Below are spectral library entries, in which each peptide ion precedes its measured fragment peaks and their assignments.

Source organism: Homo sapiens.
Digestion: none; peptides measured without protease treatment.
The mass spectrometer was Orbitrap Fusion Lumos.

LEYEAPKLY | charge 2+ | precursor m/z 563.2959
-----
(120.081,5)
(129.102,9)
(136.076,22) Y immonium
(149.050,3)
(165.055,4)
(166.086,5)
(182.081,15) y1
(191.081,4)
(197.128,4)
(201.087,3) internal-EA
(201.123,4)
(205.096,3)
(215.139,53) a2
(217.082,6)
(221.092,6)
(226.154,27) internal-PK
(231.096,4)
(243.133,63) b2
(265.118,11) internal-EY-28
(293.113,10) internal-EY
(297.192,4) internal-APK
(339.238,5) internal-PKL
(364.149,4) internal-YEA
(404.146,3)
(410.276,7) internal-APKL
(423.260,5) y3
(442.231,10) y7^2
(514.732,3)
(520.311,52) y4
(524.766,3)
(539.318,4)
(589.294,3)
(591.350,39) y5
(620.327,3)
(656.336,8)
(684.366,4)
(697.260,3)
(702.381,28) y6-18
(720.393,26) y6
(757.924,3)
(776.339,3)
(816.426,3)
(819.112,3)
(831.426,4) b7
(846.411,13)
(879.872,3)
(883.454,100) y7
(891.386,3)
(904.485,6)
(905.504,4)
(911.472,4)
(918.060,4)
(927.494,3)
(935.444,4)
(944.507,6) b8
(972.167,3)
(978.392,4)
(993.567,4)
(994.478,5) y8-18
(996.178,4)
(1012.496,13) y8
(1030.291,4)
(1085.307,3)
(1124.601,11)
-----
Match confidence: 99%

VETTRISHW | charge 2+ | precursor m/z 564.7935
-----
(159.092,4) W immonium
(188.070,4)
(201.123,4) a2
(205.097,3) y1
(229.118,4) b2
(342.156,3) y2
(429.188,1) y3
(587.314,2) b5
(668.384,1)
(696.378,1)
(700.399,2) b6
(769.420,2) b7-18
(787.431,10) b7
(799.421,2) y6
(825.423,1)
(878.476,3)
(882.457,1) y7-18
(883.446,1) y7-17
(896.494,13) a8
(900.469,19) y7
(906.478,6) b8-18
(924.490,24) b8
(942.500,11)
(1011.492,2) y8-18
(1029.511,12) y8
(1083.550,1)
(1092.557,2)
(1110.568,9)
(1128.578,100) prec
-----
Match confidence: 99%

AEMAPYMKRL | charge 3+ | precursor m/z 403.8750
-----
(130.069,2)
(136.076,2) Y immonium
(155.081,5)
(167.082,2)
(173.092,15) a2
(175.090,5) internal-MA-28
(201.087,6) b2
(203.085,2) internal-MA
(233.095,2) internal-EM-28
(233.128,5) internal-PY-28
(261.090,2) internal-EM
(261.123,3) internal-PY
(324.947,2)
(416.297,4) y3
(434.254,1)
(547.338,14) y4
(597.317,1)
(676.362,1) internal-PYMKR
(694.370,12)
(710.401,24) y5
(765.405,2)
(790.428,3) y6-17
(807.454,100) y6
(860.479,1)
(878.491,23) y7
(1007.479,1)
(1009.533,4) y8
(1120.562,5) y9-18
(1138.572,1) y9
-----
Match confidence: 99%

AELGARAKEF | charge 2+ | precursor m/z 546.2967
-----
(120.081,2) F immonium
(129.102,6)
(155.081,1)
(166.086,2) y1
(173.092,7) a2
(201.087,13) b2
(277.118,6) y2-18
(314.170,1) b3
(389.714,1) y7^2
(445.773,1)
(484.298,1)
(597.383,2)
(598.330,1) b6
(613.339,2)
(650.362,2) y5
(669.368,1) b7
(686.391,1)
(714.414,1)
(721.398,3) y6
(726.425,6)
(753.480,1)
(778.419,23) y7
(797.462,13) b8
(855.466,1)
(864.392,1)
(891.503,45) y8
(898.504,2) a9
(908.490,5) b9-18
(926.502,22) b9
(944.516,7)
(1002.545,3)
(1020.536,9) y9
(1055.557,1)
(1073.564,6)
(1091.581,100) prec
-----
Match confidence: 99%